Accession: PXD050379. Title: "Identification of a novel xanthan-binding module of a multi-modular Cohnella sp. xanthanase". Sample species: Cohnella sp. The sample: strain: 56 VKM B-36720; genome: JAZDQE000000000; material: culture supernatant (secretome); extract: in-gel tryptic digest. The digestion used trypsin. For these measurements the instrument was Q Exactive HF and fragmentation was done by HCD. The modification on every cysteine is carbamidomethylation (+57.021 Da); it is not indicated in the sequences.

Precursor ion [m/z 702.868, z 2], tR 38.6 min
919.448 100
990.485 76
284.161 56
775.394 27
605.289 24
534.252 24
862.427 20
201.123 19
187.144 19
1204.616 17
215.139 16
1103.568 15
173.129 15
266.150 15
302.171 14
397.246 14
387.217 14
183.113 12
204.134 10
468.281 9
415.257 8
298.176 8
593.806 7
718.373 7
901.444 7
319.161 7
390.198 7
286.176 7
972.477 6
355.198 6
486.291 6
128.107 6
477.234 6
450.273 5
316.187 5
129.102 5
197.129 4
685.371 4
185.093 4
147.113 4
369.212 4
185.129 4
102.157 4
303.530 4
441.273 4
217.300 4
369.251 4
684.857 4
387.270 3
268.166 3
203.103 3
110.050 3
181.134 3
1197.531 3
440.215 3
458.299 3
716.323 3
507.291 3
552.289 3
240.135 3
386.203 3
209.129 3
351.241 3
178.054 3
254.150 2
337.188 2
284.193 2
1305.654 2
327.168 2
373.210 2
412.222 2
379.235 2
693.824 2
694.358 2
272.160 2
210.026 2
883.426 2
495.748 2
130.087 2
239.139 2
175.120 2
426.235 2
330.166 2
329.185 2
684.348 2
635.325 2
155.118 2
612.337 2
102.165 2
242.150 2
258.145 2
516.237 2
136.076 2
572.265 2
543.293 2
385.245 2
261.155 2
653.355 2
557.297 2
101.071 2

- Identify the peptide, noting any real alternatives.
    VTTLAGSGLAGSADGK, almost certain

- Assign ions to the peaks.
  129.102: y1-H2O | 130.087: y1-NH3 | 147.113: y1 | 173.129: a2 | 183.113: b2-H2O | 185.093: int. TT-H2O | 185.129: int. LA | 187.144: int. TL-CO | 197.129: int. TL-H2O | 201.123: b2 | 203.103: int. TT | 204.134: y2 | 215.139: int. TL | 240.135: int. SGL-H2O | 242.150: int. LAG | 258.145: int. SGL | 268.166: int. TLA-H2O | 284.161: b3-H2O | 286.176: int. TLA | 298.176: int. TTL-H2O | 302.171: b3 | 316.187: int. TTL | 319.161: y3 | 329.185: int. LAGS | 390.198: y4 | 397.246: b4-H2O | 415.257: b4 | 458.299: a5 | 468.281: b5-H2O | 477.234: y5 | 486.291: b5 | 495.748: y12²⁺ | 516.237: y6-H2O | 534.252: y6 | 552.289: y13²⁺ | 593.806: y14-H2O²⁺ | 605.289: y7 | 612.337: b7-H2O | 694.358: prec-NH3²⁺ | 718.373: y8 | 775.394: y9 | 862.427: y10 | 901.444: y11-H2O | 919.448: y11 | 972.477: y12-H2O | 990.485: y12 | 1103.568: y13 | 1204.616: y14 | 1305.654: y15

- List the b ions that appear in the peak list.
  b2, b3, b4 and b5.

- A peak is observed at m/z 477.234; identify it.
  The peak at m/z 477.234 is assigned to y5, which represents the last 5 residues (SADGK), charge 1+.

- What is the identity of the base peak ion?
  The signal at m/z 919.448 corresponds to y11, namely the last 11 residues (GSGLAGSADGK), charge 1+.